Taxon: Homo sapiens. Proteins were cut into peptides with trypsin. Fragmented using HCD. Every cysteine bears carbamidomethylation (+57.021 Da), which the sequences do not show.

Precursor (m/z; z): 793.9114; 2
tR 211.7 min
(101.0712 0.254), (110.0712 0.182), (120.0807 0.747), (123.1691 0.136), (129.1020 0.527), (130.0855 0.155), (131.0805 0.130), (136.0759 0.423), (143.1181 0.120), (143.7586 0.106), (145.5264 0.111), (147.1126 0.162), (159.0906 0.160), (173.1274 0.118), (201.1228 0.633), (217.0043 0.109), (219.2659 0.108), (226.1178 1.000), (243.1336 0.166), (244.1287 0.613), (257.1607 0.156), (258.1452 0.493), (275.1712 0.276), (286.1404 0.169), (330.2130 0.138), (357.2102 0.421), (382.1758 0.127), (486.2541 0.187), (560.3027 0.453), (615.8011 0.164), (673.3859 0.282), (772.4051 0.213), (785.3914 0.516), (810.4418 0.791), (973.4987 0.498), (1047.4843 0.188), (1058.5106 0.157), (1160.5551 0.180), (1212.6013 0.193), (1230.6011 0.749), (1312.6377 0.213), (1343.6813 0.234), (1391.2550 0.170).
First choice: [+43.0058]-SLLEQYHLGLDQK (confidence 99%)
Mods: carbamylation on the N-terminus
Elemental formula: C70H111N19O23
Precursor error: -1.1 ppm
Share of listed intensity explained: 72%
Order not fixed by the main ion series: S1-L2, G9-D11
Assignments: y1 147.1126, y2 275.1712, y5 560.3027, y6 673.3859, y7 810.4418, y8 973.4987, y10 1230.6011, y10++ 615.8011, y11 1343.6813, b2 244.1287, b3 357.2102, b4 486.2541, b11 1312.6377, y1-H2O 129.1020, y1-NH3 130.0855, y2-H2O 257.1607, y2-NH3 258.1452, y10-H2O 1212.6013, b2-H2O 226.1178, precursor-NH3++ 785.3914, int LE 243.1336, int GLD 286.1404, imm(Q) 101.0712, imm(H) 110.0712, imm(Y) 136.0759